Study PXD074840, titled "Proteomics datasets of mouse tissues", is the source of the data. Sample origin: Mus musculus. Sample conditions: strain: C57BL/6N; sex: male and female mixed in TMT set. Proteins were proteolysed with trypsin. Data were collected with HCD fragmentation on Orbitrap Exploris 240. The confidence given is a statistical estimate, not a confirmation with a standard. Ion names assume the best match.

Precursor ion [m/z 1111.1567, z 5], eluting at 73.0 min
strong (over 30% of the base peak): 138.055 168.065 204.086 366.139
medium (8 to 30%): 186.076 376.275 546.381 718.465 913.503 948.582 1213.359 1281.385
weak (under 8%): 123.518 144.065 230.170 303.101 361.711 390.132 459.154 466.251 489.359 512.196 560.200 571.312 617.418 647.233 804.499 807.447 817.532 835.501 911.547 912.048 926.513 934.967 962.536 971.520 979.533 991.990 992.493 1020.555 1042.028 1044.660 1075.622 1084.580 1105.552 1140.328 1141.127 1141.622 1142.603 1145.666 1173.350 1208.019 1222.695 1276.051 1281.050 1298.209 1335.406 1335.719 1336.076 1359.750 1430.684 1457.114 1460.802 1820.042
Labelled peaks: 376.28: y1; 489.36: y2; 546.38: y3; 617.42: y4; 718.47: y5; 817.53: y6; 1044.66: y8; 361.71: b4++; 835.50: b5; 948.58: b6; 138.06: HexNAc fragment oxonium; 144.07: HexNAc fragment oxonium; 168.07: HexNAc-2H2O oxonium; 186.08: HexNAc-H2O oxonium; 204.09: HexNAc oxonium; 366.14: HexHexNAc oxonium; 1145.67: Y0+++; 1213.36: Y1+++; 1281.05: Y2+++; 230.17: cleaved tag; 1281.39: Y2+++ 13C
Proposed peptide: (+229.16)-LHNQLLPNTTTVEK(+229.16)DIDQVVTAGLK(+229.16), glycosylated (about 2117 Da of glycan, composition uncertain)
Reliability: 90%
Observed mass: 5550.747 Da